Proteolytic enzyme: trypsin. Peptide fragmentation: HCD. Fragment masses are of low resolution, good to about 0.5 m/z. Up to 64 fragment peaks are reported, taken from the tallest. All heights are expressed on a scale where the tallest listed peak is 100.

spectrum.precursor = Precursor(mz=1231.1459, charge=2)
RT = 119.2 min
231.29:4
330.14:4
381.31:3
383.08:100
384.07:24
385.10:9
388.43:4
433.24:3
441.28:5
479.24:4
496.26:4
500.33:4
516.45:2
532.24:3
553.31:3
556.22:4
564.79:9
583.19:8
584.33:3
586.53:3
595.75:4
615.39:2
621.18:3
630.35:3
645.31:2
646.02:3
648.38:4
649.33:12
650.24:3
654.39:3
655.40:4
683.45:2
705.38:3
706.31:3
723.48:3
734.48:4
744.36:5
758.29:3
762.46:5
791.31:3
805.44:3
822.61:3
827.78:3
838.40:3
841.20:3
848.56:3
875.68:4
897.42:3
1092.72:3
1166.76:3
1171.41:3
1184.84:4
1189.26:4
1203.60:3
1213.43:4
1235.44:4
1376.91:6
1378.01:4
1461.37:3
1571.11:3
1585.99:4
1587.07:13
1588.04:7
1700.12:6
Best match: FGDITEVIPLPNLTEVQVN(+0.98)SFK
Confidence: very likely
Monoisotopic mass: 2460.2788 Da
Cleavages seen: 7 of 21
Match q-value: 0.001
From protein: DNA-directed RNA polymerase subunit beta (rpoB, Q9RVV9)
Species: Deinococcus radiodurans
Neutral mass: 2460.277 Da
Annotated peaks: [(381.31, "y3"), (433.24, "b4"), (516.45, "b5-H2O"), (723.48, "y6"), (734.48, "a7"), (762.46, "b7"), (822.61, "y7"), (875.68, "b8"), (1376.91, "y12"), (1378.01, "y12+i"), (1587.07, "y14"), (1588.04, "y14+i"), (1700.12, "y15")]